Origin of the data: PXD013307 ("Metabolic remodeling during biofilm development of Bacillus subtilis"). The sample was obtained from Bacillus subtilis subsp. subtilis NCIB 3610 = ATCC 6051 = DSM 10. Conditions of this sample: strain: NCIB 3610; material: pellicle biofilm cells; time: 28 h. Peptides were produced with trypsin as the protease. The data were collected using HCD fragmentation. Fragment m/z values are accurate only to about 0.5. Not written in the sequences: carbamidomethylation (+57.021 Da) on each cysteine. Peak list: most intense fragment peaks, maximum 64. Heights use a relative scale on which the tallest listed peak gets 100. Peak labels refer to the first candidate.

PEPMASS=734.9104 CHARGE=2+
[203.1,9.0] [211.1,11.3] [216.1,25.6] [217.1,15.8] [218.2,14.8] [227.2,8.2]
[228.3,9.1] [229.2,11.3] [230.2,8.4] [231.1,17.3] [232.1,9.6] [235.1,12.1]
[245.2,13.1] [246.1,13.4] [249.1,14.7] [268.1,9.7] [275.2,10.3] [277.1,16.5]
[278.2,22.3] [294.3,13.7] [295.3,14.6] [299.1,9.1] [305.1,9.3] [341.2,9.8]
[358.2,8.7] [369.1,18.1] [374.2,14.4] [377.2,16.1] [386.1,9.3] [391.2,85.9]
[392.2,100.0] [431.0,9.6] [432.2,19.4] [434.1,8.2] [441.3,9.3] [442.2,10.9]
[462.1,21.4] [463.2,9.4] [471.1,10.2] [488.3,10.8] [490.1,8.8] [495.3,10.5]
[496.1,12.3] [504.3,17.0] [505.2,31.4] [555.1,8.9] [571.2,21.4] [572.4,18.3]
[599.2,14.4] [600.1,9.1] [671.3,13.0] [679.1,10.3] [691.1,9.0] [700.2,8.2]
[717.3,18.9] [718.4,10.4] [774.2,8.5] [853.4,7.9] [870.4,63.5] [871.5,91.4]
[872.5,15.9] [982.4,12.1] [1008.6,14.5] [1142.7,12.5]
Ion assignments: y2 (246.1), y3 (377.2), y8 (870.4), y9(2+) (504.3), b2 (277.1), b3 (391.2), b4 (462.1), b5 (599.2), y8-NH3 (853.4), b3-NH3 (374.2), a2 (249.1), a5 (571.2)
Candidates, best first:
  IYNAHPGLLLMAR, 99%
Modifications: none
Calculated monoisotopic mass: 1467.8020 Da
Intensity explained: 27%
Protein's organism: Bacillus subtilis
Measured neutral mass: 1467.806 Da
Stretches of unproven order: I1-Y2, P6-L10, A12-R13